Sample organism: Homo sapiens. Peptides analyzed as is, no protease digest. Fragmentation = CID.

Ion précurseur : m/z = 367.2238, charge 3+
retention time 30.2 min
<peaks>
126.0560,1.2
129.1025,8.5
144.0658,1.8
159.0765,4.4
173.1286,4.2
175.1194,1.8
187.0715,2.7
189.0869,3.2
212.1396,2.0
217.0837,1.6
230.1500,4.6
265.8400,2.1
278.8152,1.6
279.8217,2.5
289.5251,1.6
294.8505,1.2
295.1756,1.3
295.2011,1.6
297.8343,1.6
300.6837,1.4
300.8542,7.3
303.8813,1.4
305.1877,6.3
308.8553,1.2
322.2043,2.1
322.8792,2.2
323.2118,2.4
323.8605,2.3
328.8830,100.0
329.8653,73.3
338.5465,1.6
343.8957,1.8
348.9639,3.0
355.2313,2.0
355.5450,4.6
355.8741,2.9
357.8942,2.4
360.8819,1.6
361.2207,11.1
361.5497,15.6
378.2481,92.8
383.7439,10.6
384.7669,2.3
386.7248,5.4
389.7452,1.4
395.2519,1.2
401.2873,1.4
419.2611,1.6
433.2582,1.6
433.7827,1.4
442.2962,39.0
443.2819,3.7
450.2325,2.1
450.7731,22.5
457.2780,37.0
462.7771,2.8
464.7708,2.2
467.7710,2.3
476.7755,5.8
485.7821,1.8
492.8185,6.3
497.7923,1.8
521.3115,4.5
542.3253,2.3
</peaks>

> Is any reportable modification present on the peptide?
No modification to report.

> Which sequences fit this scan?
* DTKPTRIIR (confidence 98%)

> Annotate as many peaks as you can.
y1 at 175.1194, a2 at 189.0869, b2 at 217.0837, y7^3+ at 295.2011, y8^3+ at 328.8830, precursor-18^3+ at 361.2207, precursor-17^3+ at 361.5497, y6^2+ at 378.2481, y3 at 401.2873, y7-17^2+ at 433.7827, y7^2+ at 442.2962, y8^2+ at 492.8185